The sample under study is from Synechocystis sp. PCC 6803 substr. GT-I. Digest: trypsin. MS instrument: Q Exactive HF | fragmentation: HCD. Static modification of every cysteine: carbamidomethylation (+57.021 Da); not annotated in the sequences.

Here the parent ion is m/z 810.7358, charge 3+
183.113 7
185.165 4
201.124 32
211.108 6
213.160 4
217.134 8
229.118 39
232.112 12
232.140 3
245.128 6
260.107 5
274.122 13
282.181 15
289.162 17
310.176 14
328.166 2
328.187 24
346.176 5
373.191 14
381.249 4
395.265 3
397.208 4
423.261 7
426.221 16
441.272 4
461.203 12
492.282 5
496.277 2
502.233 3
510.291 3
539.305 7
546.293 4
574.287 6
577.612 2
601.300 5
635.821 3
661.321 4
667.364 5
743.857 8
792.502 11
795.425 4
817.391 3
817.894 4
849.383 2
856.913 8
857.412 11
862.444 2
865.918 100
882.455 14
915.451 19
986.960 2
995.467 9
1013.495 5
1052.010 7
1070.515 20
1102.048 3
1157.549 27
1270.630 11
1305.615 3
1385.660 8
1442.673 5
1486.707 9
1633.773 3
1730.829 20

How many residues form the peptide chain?
A total of 22 residues.

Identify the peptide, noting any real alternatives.
#1 EVVLCVPFTDLSGMSQQLHGGR (near certain)

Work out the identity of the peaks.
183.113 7 ?
185.165 4 int. VL-CO
201.124 32 a2
211.108 6 b2-H2O
213.160 4 int. VL
217.134 8 int. PF-CO
229.118 39 b2
232.112 12 int. CV-CO
232.140 3 y2
245.128 6 int. PF
260.107 5 int. CV
274.122 13 int. LC
282.181 15 ?
289.162 17 y3
310.176 14 b3-H2O
328.166 2 int. PFT-H2O
328.187 24 b3
346.176 5 int. PFT
373.191 14 int. VLC
381.249 4 ?
395.265 3 ?
397.208 4 ?
423.261 7 b4-H2O
426.221 16 y4
441.272 4 b4
461.203 12 int. PFTD
492.282 5 ?
496.277 2 ?
502.233 3 ?
510.291 3 ?
539.305 7 y5
546.293 4 ?
574.287 6 int. PFTDL
577.612 2 ?
601.300 5 b5
635.821 3 y12 2+
661.321 4 int. PFTDLS
667.364 5 y6
743.857 8 y14 2+
792.502 11 ?
795.425 4 y7
817.391 3 y15 2+
817.894 4 y15 2+ iso1
849.383 2 ?
856.913 8 y16-H2O 2+
857.412 11 y16-NH3 2+
862.444 2 ?
865.918 100 y16 2+
882.455 14 y8
915.451 19 y17 2+
986.960 2 y18-NH3 2+
995.467 9 y18 2+
1013.495 5 y9
1052.010 7 y19 2+
1070.515 20 y10
1102.048 3 ?
1157.549 27 y11
1270.630 11 y12
1305.615 3 ?
1385.660 8 y13
1442.673 5 ?
1486.707 9 y14
1633.773 3 y15
1730.829 20 y16

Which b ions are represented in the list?
b2, b3, b4 and b5.

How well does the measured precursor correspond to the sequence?
m/z (calc) = 810.7350; error = +1.0 ppm.

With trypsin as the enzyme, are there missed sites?
Missed cleavages: none.